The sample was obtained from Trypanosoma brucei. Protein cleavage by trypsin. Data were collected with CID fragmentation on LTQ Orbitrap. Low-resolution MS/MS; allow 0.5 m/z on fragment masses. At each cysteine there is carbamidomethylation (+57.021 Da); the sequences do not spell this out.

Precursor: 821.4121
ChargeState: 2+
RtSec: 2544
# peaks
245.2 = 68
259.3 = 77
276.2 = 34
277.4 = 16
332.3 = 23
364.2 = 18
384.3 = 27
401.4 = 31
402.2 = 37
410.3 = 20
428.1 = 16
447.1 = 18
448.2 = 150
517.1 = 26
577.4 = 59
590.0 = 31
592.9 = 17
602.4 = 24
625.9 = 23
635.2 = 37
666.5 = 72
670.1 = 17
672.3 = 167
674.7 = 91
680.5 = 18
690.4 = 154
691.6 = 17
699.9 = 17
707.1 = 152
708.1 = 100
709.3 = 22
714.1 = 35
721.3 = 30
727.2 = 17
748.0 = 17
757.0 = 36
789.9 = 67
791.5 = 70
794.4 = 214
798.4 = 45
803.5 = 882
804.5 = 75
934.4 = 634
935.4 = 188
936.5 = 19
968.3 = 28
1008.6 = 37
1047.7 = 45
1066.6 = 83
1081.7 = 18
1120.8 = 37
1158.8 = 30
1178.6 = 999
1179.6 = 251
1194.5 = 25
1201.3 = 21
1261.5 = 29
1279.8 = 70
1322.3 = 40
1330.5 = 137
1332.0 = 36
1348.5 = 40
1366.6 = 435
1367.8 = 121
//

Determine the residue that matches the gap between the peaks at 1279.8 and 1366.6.
Gap of 86.8 observed, consistent with residue mass 87.0 for serine (S).

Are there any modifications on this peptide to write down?
No modification to report.

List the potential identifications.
{"FQSTPFPFLECLR": "near certain, 99%"}

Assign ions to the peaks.
448.2: y(3) +CLR, 577.4: y(4) +E, 690.4: y(5) +L, 934.4: y(7) +PF, 1178.6: y(9) +PF, 590.0: y(9)++, 1279.8: y(10) +T, 1366.6: y(11) +S, 276.2: b(2) +FQ, 1194.5: b(10), 672.3: y(5)-H2O, 1261.5: y(10)-H2O, 674.7: y(11)-H2O++, 259.3: b(2)-NH3, 1047.7: b(9)-H2O, 691.6: y(5) isotope, 1179.6: y(9) isotope, 1367.8: y(11) isotope

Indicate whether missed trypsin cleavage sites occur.
No, none.

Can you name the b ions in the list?
b2 and b10.